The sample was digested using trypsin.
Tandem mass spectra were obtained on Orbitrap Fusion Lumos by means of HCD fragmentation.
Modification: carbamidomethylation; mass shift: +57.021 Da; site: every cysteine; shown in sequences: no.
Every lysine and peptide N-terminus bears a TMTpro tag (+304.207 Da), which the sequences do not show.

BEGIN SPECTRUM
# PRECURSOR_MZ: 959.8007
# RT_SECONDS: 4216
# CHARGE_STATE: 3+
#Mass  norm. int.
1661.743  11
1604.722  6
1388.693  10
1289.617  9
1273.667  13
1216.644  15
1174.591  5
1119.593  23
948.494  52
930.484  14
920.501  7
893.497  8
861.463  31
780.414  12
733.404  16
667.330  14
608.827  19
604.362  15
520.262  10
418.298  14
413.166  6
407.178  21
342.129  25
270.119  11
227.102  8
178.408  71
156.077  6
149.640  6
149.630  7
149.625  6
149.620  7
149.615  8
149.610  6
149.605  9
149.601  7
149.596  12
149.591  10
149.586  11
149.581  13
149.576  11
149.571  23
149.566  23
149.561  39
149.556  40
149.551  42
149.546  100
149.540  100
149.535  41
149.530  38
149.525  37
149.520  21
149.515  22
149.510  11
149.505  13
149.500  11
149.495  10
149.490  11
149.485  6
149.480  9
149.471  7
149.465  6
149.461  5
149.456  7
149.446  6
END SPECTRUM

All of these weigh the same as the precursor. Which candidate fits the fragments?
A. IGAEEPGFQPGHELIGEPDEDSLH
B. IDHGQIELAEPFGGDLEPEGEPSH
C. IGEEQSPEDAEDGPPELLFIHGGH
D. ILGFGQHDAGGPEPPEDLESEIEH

C
Compare the matched b and y ions: 2 for A, 2 for B, 21 for C and 2 for D.

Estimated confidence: very strong, 99%
Assignments: {"y1": 156.077, "y3": 270.119, "int(PED)": 342.129, "y4": 407.178, "int(PEDA)": 413.166, "b1": 418.298, "y5": 520.262, "b3": 604.362, "y11(2+)": 608.827, "y6": 667.330, "b4": 733.404, "y7": 780.414, "b5": 861.463, "y8": 893.497, "a6": 920.501, "b6-18": 930.484, "b6": 948.494, "y10": 1119.593, "b8": 1174.591, "y11": 1216.644, "y12": 1273.667, "b9": 1289.617, "y13": 1388.693, "b12": 1604.722, "b13": 1661.743}